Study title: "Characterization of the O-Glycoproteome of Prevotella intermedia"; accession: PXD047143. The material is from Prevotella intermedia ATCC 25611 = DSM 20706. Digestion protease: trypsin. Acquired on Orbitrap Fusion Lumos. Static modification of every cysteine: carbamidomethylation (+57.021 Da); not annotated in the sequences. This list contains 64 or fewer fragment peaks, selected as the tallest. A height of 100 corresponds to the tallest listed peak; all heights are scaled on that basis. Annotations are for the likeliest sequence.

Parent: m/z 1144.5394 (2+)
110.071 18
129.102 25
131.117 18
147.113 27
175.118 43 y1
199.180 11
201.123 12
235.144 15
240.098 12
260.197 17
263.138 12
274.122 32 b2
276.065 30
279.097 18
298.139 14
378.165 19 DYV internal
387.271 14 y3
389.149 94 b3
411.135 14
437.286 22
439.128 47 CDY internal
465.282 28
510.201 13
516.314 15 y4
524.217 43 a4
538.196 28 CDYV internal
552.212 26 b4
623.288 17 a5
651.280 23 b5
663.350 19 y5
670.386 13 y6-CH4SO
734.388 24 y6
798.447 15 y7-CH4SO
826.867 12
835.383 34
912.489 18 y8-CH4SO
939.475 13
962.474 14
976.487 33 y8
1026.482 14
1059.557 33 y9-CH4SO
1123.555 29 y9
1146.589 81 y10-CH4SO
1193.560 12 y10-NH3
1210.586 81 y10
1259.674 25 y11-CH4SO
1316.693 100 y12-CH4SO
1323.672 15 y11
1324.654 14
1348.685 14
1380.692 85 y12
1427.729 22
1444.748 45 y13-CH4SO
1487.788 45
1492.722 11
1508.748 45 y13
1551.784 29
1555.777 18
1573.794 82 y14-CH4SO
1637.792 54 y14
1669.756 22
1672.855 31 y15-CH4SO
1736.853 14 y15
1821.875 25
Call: LCDYVEQGLSFNQAM[Oxidation]ELVR
Confidence in the match: 99%
Mods: oxidation on M15
Molecular formula: C98H154N26O33S2
Share of listed intensity explained: 68%
Bonds covered: 15 of 18
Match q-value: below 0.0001
Residues whose order the peaks leave open: L1-C2, N12-Q13, L17-V18